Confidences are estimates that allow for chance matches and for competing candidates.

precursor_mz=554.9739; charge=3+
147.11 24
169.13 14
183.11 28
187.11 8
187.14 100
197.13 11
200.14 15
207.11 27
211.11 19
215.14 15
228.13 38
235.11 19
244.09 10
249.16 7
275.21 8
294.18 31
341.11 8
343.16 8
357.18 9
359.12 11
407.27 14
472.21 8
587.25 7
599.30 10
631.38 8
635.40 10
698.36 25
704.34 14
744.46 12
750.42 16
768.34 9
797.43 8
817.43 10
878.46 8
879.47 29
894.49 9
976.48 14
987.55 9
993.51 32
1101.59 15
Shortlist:
1. TIAYLNNELENIKK	0.99
PTMs: none
Chemical formula: C74H123N19O24
Precursor error: +0.6 ppm
Protein match: GTPase HflX (hflX, D5RDR1)
Organism: Fusobacterium nucleatum
Precursor neutral mass: 1661.900 Da
Peaks accounted for:
y1 147.11
a2 187.14
b2-H2O 197.13
b2 215.14
y2 275.21
internal NEL 357.18
y5 631.38
y6 744.46
y8 987.55
y9 1101.59

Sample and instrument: Species of origin: Fusobacterium nucleatum subsp. nucleatum ATCC 23726. Conditions of this sample: strain: ATCC 23726; material: cells; genome: NZ_CP028109.1. The enzyme used for digestion was trypsin. Which instrument and fragmentation? Orbitrap Fusion and HCD.